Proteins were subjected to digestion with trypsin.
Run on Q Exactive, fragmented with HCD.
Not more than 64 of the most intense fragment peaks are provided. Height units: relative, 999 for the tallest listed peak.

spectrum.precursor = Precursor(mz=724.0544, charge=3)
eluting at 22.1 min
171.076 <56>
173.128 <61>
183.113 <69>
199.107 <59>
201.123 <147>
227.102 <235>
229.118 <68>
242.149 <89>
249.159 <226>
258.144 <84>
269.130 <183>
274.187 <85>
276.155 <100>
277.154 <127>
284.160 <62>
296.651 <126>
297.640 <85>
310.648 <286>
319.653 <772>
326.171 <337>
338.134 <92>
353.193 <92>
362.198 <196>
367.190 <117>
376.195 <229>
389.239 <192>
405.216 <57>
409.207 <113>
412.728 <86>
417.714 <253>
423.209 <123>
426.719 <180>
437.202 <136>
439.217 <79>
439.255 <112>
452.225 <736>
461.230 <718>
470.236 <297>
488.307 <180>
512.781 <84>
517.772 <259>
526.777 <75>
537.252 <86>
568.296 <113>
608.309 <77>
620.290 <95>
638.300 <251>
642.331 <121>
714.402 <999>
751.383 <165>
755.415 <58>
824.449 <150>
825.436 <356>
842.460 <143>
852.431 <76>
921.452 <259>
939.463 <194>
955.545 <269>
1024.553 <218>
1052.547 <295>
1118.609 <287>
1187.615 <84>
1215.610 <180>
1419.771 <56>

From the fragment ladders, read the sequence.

The 3+ precursor ion, m/z 724.0544, has neutral mass 2169.141 Da.

y ions read from the C-terminal end; the starting point is water plus a proton (19.018):
y2 276.155: +257.137 = perhaps E + K, or R + T (order unknown)
y3 389.239: +113.084 = L/I
y4 488.307: +99.068 = V
y6 714.402: +226.095 = perhaps E + P (order unknown)
y7 842.460: +128.058 = Q
y8 955.545: +113.085 = L/I
y9 1118.609: +163.064 = Y
y ion 1419.771: +301.162 = residues left unassigned
Remainder from the last y ion to MH+: 750.38 = residues left unassigned

We read the b series from the N-terminus, starting from a proton (1.007):
b ion 423.209: +422.202 = residues left unassigned
b ion 537.252: +114.043 = N
b ion 638.300: +101.048 = T
b ion 751.383: +113.083 = L/I
b ion 852.431: +101.048 = T
b ion 939.463: +87.032 = S
b ion 1052.547: +113.084 = L/I
b ion 1215.610: +163.063 = Y

So far the sequence reads (422.202 Da)NTLTSLYLQ(226.095 Da)VL(257.137 Da), with masses in place of the unread parts. Any L could be I.

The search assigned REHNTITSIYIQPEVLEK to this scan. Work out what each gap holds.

422.202 = REH (calculated 422.203)
226.095 = PE (calculated 226.095)
257.137 = EK (calculated 257.138)
Total: 2169.143 Da calculated, 2169.141 Da from the precursor.

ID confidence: almost certain, 99%
Annotation: 173.128: SI-CO internal | 183.113: SI-H2O internal | 199.107: PE-CO internal | 201.123: SI internal | 227.102: PE internal | 229.118: EV internal | 242.149: IQ internal | 249.159: IY-CO internal | 258.144: y2-H2O | 269.130: b4^2 | 276.155: y2 | 277.154: IY internal | 310.648: b5-H2O^2 | 319.653: b5^2 | 326.171: PEV internal | 367.190: b6-H2O^2 | 376.195: b6^2 | 389.239: y3 | 405.216: YIQ internal | 412.728: y7-H2O^2 | 417.714: b7-H2O^2 | 423.209: b3 | 426.719: b7^2 | 439.255: PEVL internal | 461.230: b8-H2O^2 | 470.236: b8^2 | 488.307: y4 | 517.772: b9-H2O^2 | 526.777: b9^2 | 537.252: b4 | 568.296: PEVLE internal | 608.309: b10^2 | 620.290: b5-H2O | 638.300: b5 | 714.402: y6 | 751.383: b6 | 824.449: y7-H2O | 825.436: y7-NH3 | 842.460: y7 | 852.431: b7 | 921.452: b8-H2O | 939.463: b8 | 955.545: y8 | 1024.553: a9 | 1052.547: b9 | 1118.609: y9 | 1187.615: a10 | 1215.610: b10 | 1419.771: y12